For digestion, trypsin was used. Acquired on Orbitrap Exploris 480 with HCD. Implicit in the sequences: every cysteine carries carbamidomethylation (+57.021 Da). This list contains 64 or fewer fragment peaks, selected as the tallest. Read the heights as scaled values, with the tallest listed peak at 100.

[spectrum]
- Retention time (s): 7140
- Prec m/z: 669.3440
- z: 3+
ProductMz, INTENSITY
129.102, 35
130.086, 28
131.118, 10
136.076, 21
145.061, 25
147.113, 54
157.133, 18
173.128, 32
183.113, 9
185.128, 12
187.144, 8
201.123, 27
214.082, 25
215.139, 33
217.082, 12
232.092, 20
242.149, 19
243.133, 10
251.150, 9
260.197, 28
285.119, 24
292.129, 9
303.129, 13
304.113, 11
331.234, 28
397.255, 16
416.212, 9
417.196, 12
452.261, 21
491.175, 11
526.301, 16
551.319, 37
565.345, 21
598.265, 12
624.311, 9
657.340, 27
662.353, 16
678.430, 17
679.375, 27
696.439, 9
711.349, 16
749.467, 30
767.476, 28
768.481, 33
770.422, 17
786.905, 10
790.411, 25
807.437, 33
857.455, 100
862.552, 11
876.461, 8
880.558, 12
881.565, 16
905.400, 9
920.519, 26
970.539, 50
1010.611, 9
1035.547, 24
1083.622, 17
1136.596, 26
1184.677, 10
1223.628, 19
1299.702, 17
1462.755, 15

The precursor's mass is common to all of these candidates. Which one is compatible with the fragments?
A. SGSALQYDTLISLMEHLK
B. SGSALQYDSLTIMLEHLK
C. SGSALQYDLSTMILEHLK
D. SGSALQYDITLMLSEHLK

Choice A, SGSALQYDTLISLMEHLK.

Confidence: 99%
Peak annotations:
147.113	y(1)
260.197	y(2)
397.255	y(3)
526.301	y(4)
657.340	y(5)
770.422	y(6)
857.455	y(7)
970.539	y(8)
1083.622	y(9)
1184.677	y(10)
1299.702	y(11)
1462.755	y(12)
145.061	b(2)
232.092	b(3)
303.129	b(4)
416.212	b(5)
129.102	y(1)-H2O
130.086	y(1)-NH3
786.905	y(13)-H2O++
214.082	b(3)-H2O
285.119	b(4)-H2O
905.400	b(9)-H2O
157.133	internal AL-CO
173.128	internal IS-CO
183.113	internal IS-H2O
185.128	internal AL
187.144	internal TL-CO
201.123	internal IS
215.139	internal TL
217.082	internal DT
242.149	internal LQ
251.150	internal HL
292.129	internal QY
136.076	Imm-Y